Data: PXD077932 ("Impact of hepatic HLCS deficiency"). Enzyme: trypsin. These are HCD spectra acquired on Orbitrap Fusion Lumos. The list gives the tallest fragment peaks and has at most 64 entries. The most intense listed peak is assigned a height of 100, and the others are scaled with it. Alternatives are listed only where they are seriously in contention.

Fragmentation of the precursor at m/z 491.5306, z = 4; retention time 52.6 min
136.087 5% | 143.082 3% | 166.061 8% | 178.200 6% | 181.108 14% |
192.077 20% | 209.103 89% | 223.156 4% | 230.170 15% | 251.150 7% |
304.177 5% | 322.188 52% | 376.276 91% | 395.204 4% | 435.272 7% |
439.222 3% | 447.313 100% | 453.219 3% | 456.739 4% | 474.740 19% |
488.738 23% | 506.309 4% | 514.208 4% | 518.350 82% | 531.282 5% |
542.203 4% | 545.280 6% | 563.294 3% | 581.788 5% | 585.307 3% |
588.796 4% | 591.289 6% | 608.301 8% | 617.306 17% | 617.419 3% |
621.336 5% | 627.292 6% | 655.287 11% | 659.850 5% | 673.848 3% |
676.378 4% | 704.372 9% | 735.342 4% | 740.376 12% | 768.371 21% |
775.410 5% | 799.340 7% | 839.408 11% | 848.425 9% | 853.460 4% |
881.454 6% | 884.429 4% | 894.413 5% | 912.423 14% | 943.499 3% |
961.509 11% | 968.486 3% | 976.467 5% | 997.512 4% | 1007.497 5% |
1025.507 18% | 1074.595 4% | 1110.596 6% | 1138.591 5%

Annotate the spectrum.
143.08: internal AA, 181.11: a2, 209.10: b2, 223.16: internal HL-CO, 230.17: tag ion, 251.15: internal HL, 304.18: b3-H2O, 322.19: b3, 376.28: y1, 395.20: internal HISG, 435.27: b4, 447.31: y2, 488.74: b9²⁺, 506.31: b5, 518.35: y3, 545.28: b10²⁺, 588.80: b11²⁺, 608.30: b12-H2O²⁺, 617.31: b12²⁺, 617.42: y4, 621.34: b6, 673.85: b13²⁺, 704.37: b7-CH4SO, 740.38: a7, 768.37: b7, 775.41: b8-CH4SO, 839.41: b8, 976.47: b9

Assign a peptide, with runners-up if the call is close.
AHLLADM[+15.9949]AHISGLVAAK[+229.1629] (99%)